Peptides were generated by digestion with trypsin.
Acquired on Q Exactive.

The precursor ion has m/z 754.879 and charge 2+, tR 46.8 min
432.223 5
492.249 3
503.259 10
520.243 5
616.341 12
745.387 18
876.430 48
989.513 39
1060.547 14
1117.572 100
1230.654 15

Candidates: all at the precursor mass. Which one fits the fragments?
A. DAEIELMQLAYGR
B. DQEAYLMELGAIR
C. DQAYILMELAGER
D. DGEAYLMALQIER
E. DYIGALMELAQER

E, i.e. DYIGALMELAQER.

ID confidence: very strong
Assigned peaks:
| m/z | ion |
|---|---|
| 432.223 | y3 |
| 492.249 | a5 |
| 503.259 | y4 |
| 520.243 | b5 |
| 616.341 | y5 |
| 745.387 | y6 |
| 876.430 | y7 |
| 989.513 | y8 |
| 1060.547 | y9 |
| 1117.572 | y10 |
| 1230.654 | y11 |